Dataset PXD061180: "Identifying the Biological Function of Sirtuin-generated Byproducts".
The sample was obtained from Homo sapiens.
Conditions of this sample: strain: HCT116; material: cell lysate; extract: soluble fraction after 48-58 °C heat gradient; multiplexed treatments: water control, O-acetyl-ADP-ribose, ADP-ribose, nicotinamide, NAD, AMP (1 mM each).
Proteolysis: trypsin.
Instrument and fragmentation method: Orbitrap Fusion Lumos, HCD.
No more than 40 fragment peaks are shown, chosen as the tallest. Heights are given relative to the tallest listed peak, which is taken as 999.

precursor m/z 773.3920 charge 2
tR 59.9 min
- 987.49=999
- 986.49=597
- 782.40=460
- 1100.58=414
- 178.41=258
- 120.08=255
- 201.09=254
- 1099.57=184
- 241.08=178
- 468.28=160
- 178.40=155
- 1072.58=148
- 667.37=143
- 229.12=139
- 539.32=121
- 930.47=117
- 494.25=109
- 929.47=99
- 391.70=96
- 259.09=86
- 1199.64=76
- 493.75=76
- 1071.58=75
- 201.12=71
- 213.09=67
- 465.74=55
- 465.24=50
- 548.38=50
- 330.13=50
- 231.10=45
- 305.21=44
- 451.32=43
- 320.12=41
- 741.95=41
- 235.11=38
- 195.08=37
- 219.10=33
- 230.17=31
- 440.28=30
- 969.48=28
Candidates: {"(+304.21)-YAQDFGLVEEA": 0.99}
Error: +0.7 ppm
Explained intensity: 53%
Backbone bonds with an ion: 8 of 10
Observed mass: 1544.769 Da
Residues the ladder does not order: V8-E9, E10-A11
Peak identities: 219.10: y2; 468.28: b1; 539.32: b2; 667.37: b3; 782.40: b4; 929.47: b5; 986.49: b6; 1099.57: b7; 201.09: y2-H2O; 330.13: y3-H2O; 440.28: a1; 1071.58: a7; 201.12: internal VE-CO; 229.12: internal VE; 231.10: internal EE-CO; 241.08: internal EE-H2O; 259.09: internal EE; 320.12: internal DFG; 120.08: immonium F; 305.21: whole tag; 930.47: b5 isotope